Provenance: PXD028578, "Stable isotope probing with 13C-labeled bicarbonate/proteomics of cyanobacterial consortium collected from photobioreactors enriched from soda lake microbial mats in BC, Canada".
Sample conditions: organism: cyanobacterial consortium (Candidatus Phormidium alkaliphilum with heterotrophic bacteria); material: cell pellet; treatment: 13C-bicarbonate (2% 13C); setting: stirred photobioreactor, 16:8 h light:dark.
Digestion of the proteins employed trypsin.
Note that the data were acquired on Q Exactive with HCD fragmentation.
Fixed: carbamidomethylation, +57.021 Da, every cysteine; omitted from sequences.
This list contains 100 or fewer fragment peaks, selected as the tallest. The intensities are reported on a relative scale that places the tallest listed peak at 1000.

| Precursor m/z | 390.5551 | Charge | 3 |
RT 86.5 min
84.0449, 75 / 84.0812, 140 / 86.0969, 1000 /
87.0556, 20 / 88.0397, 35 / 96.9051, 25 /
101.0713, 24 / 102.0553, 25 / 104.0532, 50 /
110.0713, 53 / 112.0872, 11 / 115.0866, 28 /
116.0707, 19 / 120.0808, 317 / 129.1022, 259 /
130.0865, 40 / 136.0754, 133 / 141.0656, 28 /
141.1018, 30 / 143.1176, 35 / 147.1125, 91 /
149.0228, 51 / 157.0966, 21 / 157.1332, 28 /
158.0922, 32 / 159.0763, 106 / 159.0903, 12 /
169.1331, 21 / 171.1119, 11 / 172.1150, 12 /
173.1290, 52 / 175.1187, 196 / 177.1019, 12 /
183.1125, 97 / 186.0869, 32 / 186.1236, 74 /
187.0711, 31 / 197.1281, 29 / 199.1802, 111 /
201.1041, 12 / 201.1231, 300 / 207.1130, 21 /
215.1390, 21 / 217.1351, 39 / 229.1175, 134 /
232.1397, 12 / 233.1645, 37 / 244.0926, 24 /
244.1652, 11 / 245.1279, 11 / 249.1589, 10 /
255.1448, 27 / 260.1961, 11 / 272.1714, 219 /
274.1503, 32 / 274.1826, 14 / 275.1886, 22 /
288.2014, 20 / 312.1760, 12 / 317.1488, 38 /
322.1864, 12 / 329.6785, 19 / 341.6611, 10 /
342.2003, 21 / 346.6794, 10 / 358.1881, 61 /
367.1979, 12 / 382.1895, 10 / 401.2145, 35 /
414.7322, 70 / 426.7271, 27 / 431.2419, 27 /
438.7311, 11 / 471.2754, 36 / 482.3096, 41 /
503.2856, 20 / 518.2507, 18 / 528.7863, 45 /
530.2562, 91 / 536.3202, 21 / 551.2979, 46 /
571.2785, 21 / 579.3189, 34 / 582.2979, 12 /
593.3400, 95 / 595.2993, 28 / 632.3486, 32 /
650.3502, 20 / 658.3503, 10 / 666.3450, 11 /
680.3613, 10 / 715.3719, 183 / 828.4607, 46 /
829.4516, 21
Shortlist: {"LDLLGKEEPR": "99%"}
Mods: none | Elemental formula: C51H88N14O17 | Monoisotopic mass: 1168.6452 Da | Precursor mass error: -1.5 ppm | Share of listed intensity explained: 53% | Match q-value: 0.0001 | Precursor neutral mass: 1168.643 Da
Assignments: y1+ 175.1187, y2+ 272.1714, y3+ 401.2145, y4+ 530.2562, y5+ 658.3503, y5++ 329.6785, y6+ 715.3719, y6++ 358.1881, y7+ 828.4607, y7++ 414.7322, y8++ 471.2754, y9++ 528.7863, b2+ 229.1175, b3+ 342.2003, y1-NH3+ 158.0922, y2-NH3+ 255.1448, a2+ 201.1231, int(LG-CO) 143.1176, int(LG) 171.1119, int(GK) 186.1236, imm. E-H2O 84.0449, imm. K-NH3 84.0812, imm. L/I 86.0969, imm. D 88.0397, imm. E 102.0553, imm. R-NH3 112.0872